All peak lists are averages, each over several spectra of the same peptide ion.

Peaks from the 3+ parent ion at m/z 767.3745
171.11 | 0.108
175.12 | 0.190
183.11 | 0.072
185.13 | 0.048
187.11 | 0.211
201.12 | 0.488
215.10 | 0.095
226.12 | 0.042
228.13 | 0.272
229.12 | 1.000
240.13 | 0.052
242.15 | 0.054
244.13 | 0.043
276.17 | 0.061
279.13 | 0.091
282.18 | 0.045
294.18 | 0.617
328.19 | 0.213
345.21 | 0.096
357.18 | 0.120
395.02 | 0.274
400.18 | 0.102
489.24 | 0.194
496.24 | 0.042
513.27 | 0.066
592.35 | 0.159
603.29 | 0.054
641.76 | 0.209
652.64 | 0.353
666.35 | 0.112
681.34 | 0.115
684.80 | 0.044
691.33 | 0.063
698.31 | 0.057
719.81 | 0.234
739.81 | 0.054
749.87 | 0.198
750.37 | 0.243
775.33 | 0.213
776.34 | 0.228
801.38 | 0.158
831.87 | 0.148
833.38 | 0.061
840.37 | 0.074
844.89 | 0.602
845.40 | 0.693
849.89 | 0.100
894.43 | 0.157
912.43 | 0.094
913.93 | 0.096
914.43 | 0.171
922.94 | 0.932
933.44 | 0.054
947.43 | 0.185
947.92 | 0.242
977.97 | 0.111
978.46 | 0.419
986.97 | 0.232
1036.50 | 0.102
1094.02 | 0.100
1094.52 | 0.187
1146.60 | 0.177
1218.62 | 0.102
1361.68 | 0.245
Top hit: IDVQGVSCHGSAPERGDNAIFK (99%)
Modified residues: none | Theoretical neutral mass: 2299.1015 Da | Cleavages seen: 13 of 21 | From protein: Uncharacterized protein YgeY (ygeY, P65807) | Position in protein: 192-213 | Order not shown by the fragments: G10-A12, P13-D17, N18-A19, F21-K22
Explained peaks: 185.13 (internal-AI), 187.11 (internal-VS), 201.12 (a(2)), 215.10 (internal-DV), 226.12 (internal-GVS-H2O), 228.13 (internal-VQ), 229.12 (b(2)), 244.13 (internal-GVS), 276.17 (y(2)-H2O), 294.18 (y(2)), 328.19 (b(3)), 400.18 (internal-DVQG), 496.24 (b(5)-NH3), 513.27 (b(5)), 592.35 (y(5)), 681.34 (y(13)²⁺), 749.87 (y(14)²⁺), 750.37 (y(14)²⁺ iso1), 801.38 (y(15)²⁺), 844.89 (y(16)²⁺), 845.40 (y(16)²⁺ iso1), 894.43 (y(17)²⁺), 913.93 (y(18)-H2O²⁺), 914.43 (y(18)-NH3²⁺), 922.94 (y(18)²⁺), 947.43 (b(19)²⁺), 947.92 (b(19)²⁺ iso1), 977.97 (y(19)-H2O²⁺), 986.97 (y(19)²⁺), 1036.50 (y(20)²⁺), 1094.02 (y(21)²⁺), 1094.52 (y(21)²⁺ iso1), 1146.60 (y(10)), 1361.68 (y(13))

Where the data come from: The sample was sourced from Escherichia coli. The data were collected using HCD fragmentation.